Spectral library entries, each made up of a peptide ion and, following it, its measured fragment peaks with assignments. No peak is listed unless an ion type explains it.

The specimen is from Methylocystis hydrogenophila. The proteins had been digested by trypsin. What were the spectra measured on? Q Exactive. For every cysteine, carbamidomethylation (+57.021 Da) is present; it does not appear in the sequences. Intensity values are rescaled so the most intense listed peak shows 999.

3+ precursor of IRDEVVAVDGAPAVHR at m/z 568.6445
141.102 72 int AP-CO
143.118 112 int VA-CO
169.097 79 int AP
171.113 126 int VA
173.056 65 int DG
175.119 280 y1
253.166 64 b2-NH3
272.124 81 int VDG
286.140 62 int AVD
290.172 539 y5++
312.178 62 y2
392.222 162 b7++
411.247 97 y3
482.284 145 y4
514.263 74 b4
579.337 999 y5
613.331 303 b5
650.377 80 y6
707.396 293 y7
712.399 475 b6
755.438 116 a7
783.436 810 b7
822.422 535 y8
854.508 54 a8
864.499 218 b8-H2O
882.503 109 b8
921.493 128 y9
992.527 55 y10
997.537 71 b9
1054.550 170 b10
1097.590 91 a11
1125.588 101 b11
Reliability: very high

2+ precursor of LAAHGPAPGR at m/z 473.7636
70.066 395 Imm-P
86.097 293 Imm-L/I
110.072 660 Imm-H
112.087 35 Imm-R-NH3
141.103 68 int PA-CO
155.082 50 int GP
157.133 129 a2
158.092 29 y1-NH3
169.097 34 int PA
175.119 269 y1
181.109 106 int AH-CO
185.128 225 b2
195.089 120 int HG
209.103 233 int AH
226.119 56 int GPA
256.166 30 b3
280.139 73 int AAH
312.168 32 y3-NH3
329.191 101 y3
346.186 792 y7++
365.229 179 a4
381.704 291 y8++
393.225 168 b4
417.221 186 y9++
422.252 54 a5
450.245 114 b5
497.284 450 y5
554.305 999 y6
691.362 150 y7
762.403 104 y8
Reliability: very high

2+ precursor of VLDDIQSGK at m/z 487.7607
72.082 919 Imm-V
84.082 41 Imm-K-NH3
86.097 604 Imm-L/I
101.072 24 Imm-Q
129.102 29 y1-H2O
147.113 13 y1
185.165 999 a2
201.124 25 int LD-CO
204.134 36 y2
213.160 301 b2
216.099 11 int QS
229.118 42 int LD
242.150 29 int IQ
291.166 188 y3
328.187 28 b3
344.145 78 int LDD
401.215 37 y4-H2O
402.198 48 y4-NH3
419.225 108 y4
438.229 46 y8++
443.214 26 b4
472.203 31 int DDIQ
532.309 132 y5
647.335 164 y6
744.350 27 y7-H2O
745.341 26 y7-NH3
762.362 938 y7
875.446 302 y8
Reliability: very high

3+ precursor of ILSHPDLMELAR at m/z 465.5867
102.056 38 Imm-E
104.053 96 Imm-M
110.072 356 Imm-H
158.093 21 y1-NH3
173.129 27 int LS-CO
175.119 152 y1
197.104 117 int SH-CO
199.181 247 a2
201.124 29 int LS
207.088 25 int SH-H2O
213.087 57 int PD
225.098 489 int SH
227.175 62 b2
229.130 29 y2-NH3
235.118 31 int HP
246.156 80 y2
320.172 152 int LSH-H2O
326.170 30 int PDL
332.175 17 b6++
338.182 173 int LSH
359.240 149 y3
423.270 20 a4
437.177 27 int SHPD
451.265 28 b4
470.273 32 y4-H2O
472.748 81 y8++
488.283 264 y4
532.269 78 y9-H2O++
541.276 168 y9++
584.792 84 y10++
619.323 113 y5
632.330 32 y11-H2O++
641.334 221 y11++
663.345 65 b6
732.406 146 y6
776.431 97 b7
847.430 87 y7
926.477 22 y8-H2O
927.466 22 y8-NH3
944.487 999 y8
Reliability: very high

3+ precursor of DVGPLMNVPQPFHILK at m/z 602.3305
127.087 151 int GP-CO
129.102 28 y1-H2O
130.086 25 y1-NH3
147.113 42 y1
155.082 144 int GP
183.149 71 int PL-CO
186.124 46 int NV-CO
187.108 999 a2
198.123 34 int PQ-CO
211.144 62 int PL
214.118 23 int NV
215.103 198 b2
226.119 164 int PQ
246.091 113 int MN
251.150 25 int HI
260.196 46 y2
268.166 127 int GPL
272.124 40 b3
342.184 25 int PLM
345.159 35 int MNV
359.175 36 int LMN
373.279 27 y3
377.734 38 y6++
382.186 60 int PFH
399.208 25 int GPLM
456.227 70 int PLMN
464.250 34 b5-H2O
490.290 116 y8++
495.272 76 int PFHI
510.339 60 y4
539.826 23 y9++
555.297 78 int PLMNV
595.291 144 b6-H2O
607.299 55 int PQPFH
657.411 25 y5
662.367 25 y11++
709.340 21 b7-H2O
720.382 107 int PQPFHI
727.344 24 b7
754.461 456 y6
795.944 44 y14++
865.497 44 y7-NH3
979.572 673 y8
1078.640 59 y9
1192.686 85 y10
1323.726 46 y11
Reliability: very high

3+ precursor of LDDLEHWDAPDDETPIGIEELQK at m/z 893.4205
185.092 34 int PD-CO
211.144 82 int PI
213.087 88 int PD
229.118 41 b2
245.076 44 int DE
258.145 51 y2-NH3
268.165 40 int PIG
275.171 53 y2
328.114 206 int PDD
344.148 59 b3
346.125 30 int DET
381.250 29 int PIGI
388.256 76 y3
399.152 34 int DAPD
457.157 127 int PDDE
510.292 36 int PIGIE
513.795 441 y9++
517.298 88 y4
558.204 88 int PDDET
564.320 72 y10++
639.334 77 int PIGIEE
646.342 149 y5
711.798 58 b12++
723.330 113 b6
759.426 95 y6
776.314 65 b13++
783.389 28 y14-H2O++
816.446 696 y7
817.832 39 b14-H2O++
826.836 56 b14++
887.416 33 p-H2O+++
909.412 95 b7
929.533 165 y8
1008.564 27 y9-H2O
1024.436 245 b8
1026.585 999 y9
1067.477 43 a9
1077.469 51 b9-H2O
1095.474 585 b9
1127.632 101 y10
1307.547 75 b11
1422.575 106 b12
1551.617 121 b13
1634.663 118 b14-H2O
1652.670 163 b14
Reliability: very high